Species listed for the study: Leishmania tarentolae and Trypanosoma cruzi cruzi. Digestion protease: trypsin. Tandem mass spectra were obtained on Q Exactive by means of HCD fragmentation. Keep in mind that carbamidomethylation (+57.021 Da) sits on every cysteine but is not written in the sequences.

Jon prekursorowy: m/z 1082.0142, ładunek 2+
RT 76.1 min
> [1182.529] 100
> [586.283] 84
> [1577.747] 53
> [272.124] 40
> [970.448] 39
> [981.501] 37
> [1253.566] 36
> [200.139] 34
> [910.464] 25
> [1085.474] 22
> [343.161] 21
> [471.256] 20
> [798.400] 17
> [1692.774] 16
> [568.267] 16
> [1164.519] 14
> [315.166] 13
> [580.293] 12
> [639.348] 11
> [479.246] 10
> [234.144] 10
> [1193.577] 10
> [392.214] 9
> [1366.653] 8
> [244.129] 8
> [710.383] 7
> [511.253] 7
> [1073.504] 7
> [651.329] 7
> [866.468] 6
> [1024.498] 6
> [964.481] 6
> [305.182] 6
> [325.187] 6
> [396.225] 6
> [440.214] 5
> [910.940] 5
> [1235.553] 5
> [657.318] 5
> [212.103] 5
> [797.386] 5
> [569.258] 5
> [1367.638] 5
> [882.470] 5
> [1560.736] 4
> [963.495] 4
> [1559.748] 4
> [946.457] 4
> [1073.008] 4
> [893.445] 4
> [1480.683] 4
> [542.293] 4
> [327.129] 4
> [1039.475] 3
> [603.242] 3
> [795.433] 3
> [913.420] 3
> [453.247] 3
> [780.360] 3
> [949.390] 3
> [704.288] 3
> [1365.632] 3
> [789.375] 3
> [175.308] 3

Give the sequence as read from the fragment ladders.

Neutral mass 2162.014 Da (precursor m/z 1082.0142, 2+).

y series from the C-terminal end, starting value H2O + H+ (19.018):
y2 234.144: +215.126 = a gap consistent with K + S
y3 305.182: +71.038 = A
y4 392.214: +87.032 = S
y5 479.246: +87.032 = S
y6 580.293: +101.047 = T
y7 651.329: +71.036 = A
y8 798.400: +147.071 = F
y9 913.420: +115.020 = D
y10 970.448: +57.028 = G
y11 1085.474: +115.026 = a mass that would fit D
y12 1182.529: +97.055 = P
y13 1253.566: +71.037 = A
y14 1366.653: +113.087 = L/I
y15 1480.683: +114.030 = N
y16 1577.747: +97.064 = P
y17 1692.774: +115.027 = D
Interval from the last y ion to the full peptide (MH+): 470.25 = residues not identified by this step

b ions, from the N-terminus, starting at a proton (1.007):
b(n) 272.124: +271.117 = a gap consistent with D + R
b(n) 343.161: +71.037 = A
b(n) 471.256: +128.095 = K
b(n) 586.283: +115.027 = D
b(n) 797.386: +211.103 = a gap consistent with N + P
b(n) 910.464: +113.078 = L/I
b(n) 981.501: +71.037 = A
b(n) 1193.577: +212.076 = a gap consistent with D + P
b(n) 1365.632: +172.055 = a gap consistent with D + G

Reading, N- to C-terminus: [271.117]AKDPNLAP[115.026]GDFATSSA[215.126] (unresolved stretches are given as masses). Mass does not tell L from I, so L stands for either.

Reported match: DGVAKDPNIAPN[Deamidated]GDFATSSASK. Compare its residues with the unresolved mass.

- DGV: calculated 271.117, observed 271.117
- N[Deamidated]: calculated 115.027, observed 115.026
- SK: calculated 215.127, observed 215.126
The peptide's calculated mass is 2162.013 Da.

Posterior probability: 99%
Annotation: 1182.529 = y12, 586.283 = b6, 1577.747 = y16, 272.124 = b3, 970.448 = y10, 981.501 = b10, 1253.566 = y13, 200.139 = internal AK, 910.464 = b9, 1085.474 = y11, 343.161 = b4, 471.256 = b5, 798.400 = y8, 1692.774 = y17, 568.267 = b6-H2O, 1164.519 = y12-H2O, 315.166 = a4, 580.293 = y6, 479.246 = y5, 234.144 = y2, 1193.577 = b12, 392.214 = y4, 1366.653 = y14, 244.129 = a3, 1073.504 = p-NH3++, 651.329 = y7, 1024.498 = y21++, 964.481 = b10-NH3, 305.182 = y3, 325.187 = internal PNI, 396.225 = internal PNIA, 440.214 = internal DPNI, 910.940 = y18++, 1235.553 = y13-H2O, 212.103 = internal PN, 797.386 = b8, 569.258 = b6-NH3, 882.470 = a9, 963.495 = b10-H2O, 1559.748 = y16-H2O, 946.457 = y19++, 1073.008 = p-H2O++, 893.445 = b9-NH3, 1480.683 = y15, 327.129 = internal DPN, 603.242 = internal PN[Deamidated]GDFA, 913.420 = y9, 453.247 = b5-H2O, 780.360 = b8-NH3, 1365.632 = b14, 789.375 = y16++